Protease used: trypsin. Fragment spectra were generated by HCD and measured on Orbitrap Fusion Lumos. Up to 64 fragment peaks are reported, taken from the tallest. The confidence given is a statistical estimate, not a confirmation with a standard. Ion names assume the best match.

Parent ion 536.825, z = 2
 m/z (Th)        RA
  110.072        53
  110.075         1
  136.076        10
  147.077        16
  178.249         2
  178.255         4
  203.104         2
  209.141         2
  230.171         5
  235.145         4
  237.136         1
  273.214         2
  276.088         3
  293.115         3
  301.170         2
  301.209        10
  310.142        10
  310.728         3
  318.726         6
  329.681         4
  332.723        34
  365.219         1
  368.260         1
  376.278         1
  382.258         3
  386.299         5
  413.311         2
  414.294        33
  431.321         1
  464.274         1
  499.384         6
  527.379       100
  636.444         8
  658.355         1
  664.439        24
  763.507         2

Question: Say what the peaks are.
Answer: {"y1": 147.08, "y2": 310.14, "b1": 301.21, "b2": 414.29, "b3": 527.38, "b4": 664.44, "b4^2": 332.72, "b5": 763.51, "b5^2": 382.26, "y2-NH3": 293.12, "a1": 273.21, "a2": 386.30, "a3": 499.38, "a4": 636.44, "HV-CO internal": 209.14, "HV internal": 237.14, "imm H": 110.07, "imm Y": 136.08, "intact tag": 230.17}

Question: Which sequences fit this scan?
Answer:
1. (+229.16)-AILHVYQ	98%

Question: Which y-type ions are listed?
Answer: y1 and y2.